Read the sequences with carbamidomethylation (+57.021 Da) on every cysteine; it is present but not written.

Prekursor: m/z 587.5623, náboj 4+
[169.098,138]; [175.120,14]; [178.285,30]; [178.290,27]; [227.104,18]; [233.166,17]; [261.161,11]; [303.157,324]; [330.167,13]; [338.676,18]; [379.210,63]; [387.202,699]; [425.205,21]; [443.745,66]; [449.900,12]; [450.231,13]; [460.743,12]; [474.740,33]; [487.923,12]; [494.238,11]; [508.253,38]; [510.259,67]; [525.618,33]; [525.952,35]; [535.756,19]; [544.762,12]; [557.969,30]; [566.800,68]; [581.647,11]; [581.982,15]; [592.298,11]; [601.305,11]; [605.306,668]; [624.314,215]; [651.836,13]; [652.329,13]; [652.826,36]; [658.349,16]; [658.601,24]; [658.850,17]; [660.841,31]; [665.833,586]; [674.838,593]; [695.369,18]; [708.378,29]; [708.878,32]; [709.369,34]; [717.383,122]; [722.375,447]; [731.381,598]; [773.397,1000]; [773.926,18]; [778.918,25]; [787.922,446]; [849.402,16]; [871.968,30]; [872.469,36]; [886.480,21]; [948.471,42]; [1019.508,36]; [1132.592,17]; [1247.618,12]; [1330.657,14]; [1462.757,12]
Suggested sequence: FIGHEQHVALDTLLPAPEFGR
Certainty: 0.99
Monoisotopic mass: 2346.2121 Da
Intensity explained: 92%
Bonds covered: 14 of 20
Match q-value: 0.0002
Organism: Escherichia coli
Interpreted peaks: 169.098 int(PA), 175.120 y1, 227.104 int(PE), 233.166 a2, 261.161 b2, 303.157 y5²⁺, 330.167 int(LDT), 338.676 y6²⁺, 379.210 y3, 387.202 y7²⁺, 425.205 b7²⁺, 443.745 y8²⁺, 450.231 b12³⁺, 474.740 b8²⁺, 487.923 b13³⁺, 494.238 int(EQHV), 508.253 y4, 510.259 b9²⁺, 525.618 b14³⁺, 525.952 b14³⁺+i, 557.969 b15³⁺, 566.800 b10²⁺, 581.647 b16³⁺, 581.982 b16³⁺+i, 605.306 y5, 624.314 b11²⁺, 665.833 b12-H2O²⁺, 674.838 b12²⁺, 722.375 b13-H2O²⁺, 731.381 b13²⁺, 773.397 y7, 778.918 b14-H2O²⁺, 787.922 b14²⁺, 849.402 b7, 871.968 b16²⁺, 872.469 b16²⁺+i, 886.480 y8, 948.471 b8, 1019.508 b9, 1132.592 b10, 1247.618 b11, 1330.657 b12-H2O

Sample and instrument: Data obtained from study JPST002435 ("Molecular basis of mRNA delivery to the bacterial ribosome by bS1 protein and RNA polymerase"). The sample comes from Escherichia coli. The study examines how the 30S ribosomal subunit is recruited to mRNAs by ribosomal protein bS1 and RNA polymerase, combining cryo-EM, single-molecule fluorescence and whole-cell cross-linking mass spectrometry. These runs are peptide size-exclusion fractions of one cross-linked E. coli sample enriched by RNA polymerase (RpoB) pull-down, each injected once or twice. Experimental condition: fraction: peptide SEC fraction 8. The sample was digested using trypsin. Spectra were acquired by HCD fragmentation; the instrument was Orbitrap Fusion Lumos.